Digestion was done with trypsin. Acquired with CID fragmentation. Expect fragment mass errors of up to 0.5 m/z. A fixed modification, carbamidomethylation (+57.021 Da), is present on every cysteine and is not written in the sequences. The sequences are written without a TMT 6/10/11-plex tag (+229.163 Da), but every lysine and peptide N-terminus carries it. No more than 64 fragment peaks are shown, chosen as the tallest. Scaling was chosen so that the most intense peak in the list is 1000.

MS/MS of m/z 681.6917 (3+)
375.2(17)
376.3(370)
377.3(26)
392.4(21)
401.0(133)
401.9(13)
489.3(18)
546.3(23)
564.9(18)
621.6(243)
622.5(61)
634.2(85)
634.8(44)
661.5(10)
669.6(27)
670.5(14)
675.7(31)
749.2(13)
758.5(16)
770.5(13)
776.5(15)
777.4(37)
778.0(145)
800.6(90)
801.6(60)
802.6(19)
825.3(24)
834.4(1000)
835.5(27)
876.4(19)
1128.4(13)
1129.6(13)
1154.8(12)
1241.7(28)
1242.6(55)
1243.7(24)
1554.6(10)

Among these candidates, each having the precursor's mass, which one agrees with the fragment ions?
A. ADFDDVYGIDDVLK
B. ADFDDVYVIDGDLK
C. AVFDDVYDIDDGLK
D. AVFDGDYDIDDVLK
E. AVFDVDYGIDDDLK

Option: C; peptide: AVFDDVYDIDDGLK.

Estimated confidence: very strong, 99%
Labelled peaks: 376.3 y1, 489.3 y2, 546.3 y3, 777.4 b5, 876.4 b6, 634.8 b9²⁺, 1554.6 b12, 778.0 b12²⁺, 834.4 b13²⁺, 825.3 b13-H2O²⁺, 675.7 parent-H2O³⁺, 377.3 y1 isotope